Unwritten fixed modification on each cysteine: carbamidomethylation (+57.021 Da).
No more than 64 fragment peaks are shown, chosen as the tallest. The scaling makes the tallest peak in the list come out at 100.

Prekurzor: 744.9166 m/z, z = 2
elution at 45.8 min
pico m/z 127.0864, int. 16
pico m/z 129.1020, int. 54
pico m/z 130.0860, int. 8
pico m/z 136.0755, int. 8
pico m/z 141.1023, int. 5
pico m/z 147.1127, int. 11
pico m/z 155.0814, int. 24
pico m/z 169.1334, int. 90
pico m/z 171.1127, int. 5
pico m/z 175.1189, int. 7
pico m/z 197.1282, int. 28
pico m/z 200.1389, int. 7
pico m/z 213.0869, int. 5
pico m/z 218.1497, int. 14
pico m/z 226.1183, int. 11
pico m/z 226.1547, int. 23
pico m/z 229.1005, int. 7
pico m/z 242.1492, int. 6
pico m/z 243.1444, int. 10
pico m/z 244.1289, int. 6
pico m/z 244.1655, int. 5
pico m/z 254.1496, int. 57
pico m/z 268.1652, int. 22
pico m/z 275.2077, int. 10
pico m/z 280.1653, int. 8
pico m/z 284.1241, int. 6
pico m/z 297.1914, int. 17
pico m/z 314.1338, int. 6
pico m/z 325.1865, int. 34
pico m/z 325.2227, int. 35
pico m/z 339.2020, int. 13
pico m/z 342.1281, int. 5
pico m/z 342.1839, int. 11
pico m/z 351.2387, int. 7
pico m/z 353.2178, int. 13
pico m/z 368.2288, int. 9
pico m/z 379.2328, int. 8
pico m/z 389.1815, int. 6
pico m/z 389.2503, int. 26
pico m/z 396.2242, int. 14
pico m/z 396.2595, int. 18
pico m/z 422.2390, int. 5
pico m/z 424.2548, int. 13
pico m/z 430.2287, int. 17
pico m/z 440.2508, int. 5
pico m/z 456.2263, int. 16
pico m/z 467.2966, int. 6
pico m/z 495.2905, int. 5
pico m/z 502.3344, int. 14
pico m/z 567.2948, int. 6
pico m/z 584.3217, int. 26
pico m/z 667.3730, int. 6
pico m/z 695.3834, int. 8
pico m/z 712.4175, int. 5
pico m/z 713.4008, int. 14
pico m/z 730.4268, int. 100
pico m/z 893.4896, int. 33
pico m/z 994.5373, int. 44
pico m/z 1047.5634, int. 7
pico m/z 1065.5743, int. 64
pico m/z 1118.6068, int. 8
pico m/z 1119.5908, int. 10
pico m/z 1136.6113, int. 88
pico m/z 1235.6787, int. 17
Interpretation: VGPVAATYPMLNKK (confidence 99%)
Precursor mass error: +1.1 ppm
Matched intensity: 86%
Bonds covered: 11 of 13
Source protein: Inositol-3-phosphate synthase 1 (ISYNA1, Q9NPH2)
Organism: Homo sapiens
Residues the ladder does not order: G2-P3, P9-M10
Peaks accounted for: 730.4268 = y6, 169.1334 = internal PV-CO, 1136.6113 = y10, 1065.5743 = y9, 254.1496 = b3, 129.1020 = a2, 994.5373 = y8, 325.2227 = a4, 325.1865 = internal GPVA, 893.4896 = y7, 197.1282 = internal PV, 584.3217 = internal PMLNK, 389.2503 = y3, 155.0814 = internal GP, 226.1547 = a3, 268.1652 = internal PVA, 396.2595 = a5, 1235.6787 = y11, 127.0864 = internal GP-CO, 456.2263 = internal PMLN, 502.3344 = y4, 713.4008 = y6-NH3, 424.2548 = b5, 353.2178 = b4, 339.2020 = internal PVAA, 342.1839 = internal PML, 226.1183 = internal AAT-H2O, 147.1127 = y1, 243.1444 = internal NK, 275.2077 = y2, 1119.5908 = y10-NH3, 130.0860 = y1-NH3, 136.0755 = imm(Y), 695.3834 = y13(2+), 1118.6068 = y10-H2O, 229.1005 = internal PM, 1047.5634 = y9-H2O, 467.2966 = a6, 242.1492 = internal VAA, 244.1289 = internal AAT, 495.2905 = b6, 171.1127 = internal VA, 440.2508 = internal PVAAT

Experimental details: Organism(s): Homo sapiens. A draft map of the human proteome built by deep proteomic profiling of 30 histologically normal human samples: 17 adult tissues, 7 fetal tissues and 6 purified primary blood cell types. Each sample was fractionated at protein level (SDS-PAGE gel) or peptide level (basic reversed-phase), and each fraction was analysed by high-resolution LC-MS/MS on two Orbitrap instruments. Recorded for this sample: clinical group: histologically normal; time: adult; material: testis; extract: basic reversed-phase peptide fractionation; method: basic reversed-phase fractionation, LTQ Orbitrap Elite; fraction: 18. The digestion used trypsin. The fragments were produced by HCD.